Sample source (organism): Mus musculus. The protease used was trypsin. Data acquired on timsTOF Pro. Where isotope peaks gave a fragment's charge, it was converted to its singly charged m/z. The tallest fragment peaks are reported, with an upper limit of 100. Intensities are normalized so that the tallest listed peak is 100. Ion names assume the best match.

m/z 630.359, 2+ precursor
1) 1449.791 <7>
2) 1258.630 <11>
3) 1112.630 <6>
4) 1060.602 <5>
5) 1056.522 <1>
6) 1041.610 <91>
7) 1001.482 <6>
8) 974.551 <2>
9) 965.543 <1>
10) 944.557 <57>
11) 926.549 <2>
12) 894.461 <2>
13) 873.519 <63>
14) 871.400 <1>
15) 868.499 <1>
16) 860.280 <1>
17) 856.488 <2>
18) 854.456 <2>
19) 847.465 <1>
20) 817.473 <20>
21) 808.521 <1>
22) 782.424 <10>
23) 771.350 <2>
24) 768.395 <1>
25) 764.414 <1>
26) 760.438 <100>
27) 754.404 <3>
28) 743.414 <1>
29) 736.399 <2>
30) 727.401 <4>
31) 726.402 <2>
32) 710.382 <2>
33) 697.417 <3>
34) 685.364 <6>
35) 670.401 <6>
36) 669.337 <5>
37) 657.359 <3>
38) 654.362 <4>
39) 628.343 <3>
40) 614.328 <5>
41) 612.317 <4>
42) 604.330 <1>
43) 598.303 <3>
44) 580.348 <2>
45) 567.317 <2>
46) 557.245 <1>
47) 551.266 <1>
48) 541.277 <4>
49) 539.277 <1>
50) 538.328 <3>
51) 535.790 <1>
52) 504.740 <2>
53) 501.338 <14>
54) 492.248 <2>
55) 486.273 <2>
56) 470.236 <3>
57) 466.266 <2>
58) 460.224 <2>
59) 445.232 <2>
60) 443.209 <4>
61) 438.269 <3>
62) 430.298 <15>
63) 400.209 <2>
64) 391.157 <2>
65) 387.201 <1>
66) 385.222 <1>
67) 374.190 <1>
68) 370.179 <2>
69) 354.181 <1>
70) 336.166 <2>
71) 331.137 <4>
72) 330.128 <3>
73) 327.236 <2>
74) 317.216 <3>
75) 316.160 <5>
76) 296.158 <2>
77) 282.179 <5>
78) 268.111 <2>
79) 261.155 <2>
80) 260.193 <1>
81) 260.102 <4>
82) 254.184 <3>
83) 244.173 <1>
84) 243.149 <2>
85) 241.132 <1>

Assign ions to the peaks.
260.19 (y2+) | 317.22 (y3+) | 430.30 (y4+) | 501.34 (y5+) | 760.44 (y7+) | 873.52 (y8+) | 944.56 (y9+) | 1041.61 (y10+) | 1112.63 (y11+) | 316.16 (b3+) | 387.20 (b4+) | 743.41 (y7-NH3+) | 856.49 (y8-NH3+) | 282.18 (internal PAI) | 541.28 (internal PAIMQ) | 612.32 (internal PAIMQA)

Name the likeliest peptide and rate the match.
#1 FAPAIMQALGIK (98%)

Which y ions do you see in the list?
y2, y3, y4, y5, y7, y8, y9, y10 and y11.

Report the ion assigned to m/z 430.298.
The signal at m/z 430.298 is annotated y4+: the last 4 residues (LGIK), charge 1+.

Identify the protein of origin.
Threonine synthase-like 1 (Thnsl1, Q8BH55), residues 671 to 682.

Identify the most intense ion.
m/z 760.438 is due to y7+, that is, the last 7 residues (MQALGIK), charge 1+.